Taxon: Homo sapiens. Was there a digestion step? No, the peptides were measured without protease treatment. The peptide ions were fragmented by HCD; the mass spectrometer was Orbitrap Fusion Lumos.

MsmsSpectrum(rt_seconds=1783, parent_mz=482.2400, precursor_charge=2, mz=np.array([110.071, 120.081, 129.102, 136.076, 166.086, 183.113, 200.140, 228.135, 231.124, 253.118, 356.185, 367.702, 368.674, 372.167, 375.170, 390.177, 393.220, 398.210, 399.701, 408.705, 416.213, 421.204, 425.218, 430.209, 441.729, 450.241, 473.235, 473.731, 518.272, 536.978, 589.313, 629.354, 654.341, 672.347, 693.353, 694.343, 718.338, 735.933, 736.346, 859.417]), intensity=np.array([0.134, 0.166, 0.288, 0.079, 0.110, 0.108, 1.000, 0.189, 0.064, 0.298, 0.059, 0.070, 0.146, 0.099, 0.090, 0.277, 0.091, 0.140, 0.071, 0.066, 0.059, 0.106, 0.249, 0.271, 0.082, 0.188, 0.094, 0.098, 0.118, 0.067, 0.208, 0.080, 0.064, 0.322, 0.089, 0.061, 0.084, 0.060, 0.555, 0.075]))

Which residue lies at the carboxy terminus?
F = phenylalanine.

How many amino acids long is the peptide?
8 residues.

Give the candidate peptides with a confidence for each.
{"NLM[Oxidation]AKHSF": "99%"}

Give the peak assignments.
110.071: imm H; 120.081: imm F; 166.086: y1; 200.140: a2; 228.135: b2; 253.118: y2; 356.185: b6++; 368.674: y6++; 372.167: y3-H2O; 375.170: b3; 390.177: y3; 393.220: y7-CH4SO++; 399.701: b7++; 416.213: y7-H2O++; 425.218: y7++; 450.241: p-CH4SO++; 473.235: p-H2O++; 473.731: p-NH3++; 518.272: y4; 589.313: y5; 672.347: y6-CH4SO; 693.353: b6-H2O; 718.338: y6-H2O; 736.346: y6

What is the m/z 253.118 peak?
The identity of the m/z 253.118 peak is y2: the last 2 residues (SF), charge 1+.

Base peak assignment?
m/z 200.140 represents a2, namely the first 2 residues (NL), charge 1+, minus CO.

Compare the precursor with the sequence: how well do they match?
Theory gives m/z 482.2395; the error is then +1.1 ppm.

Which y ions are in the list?
y1, y2, y3, y4, y5, y6 and y7.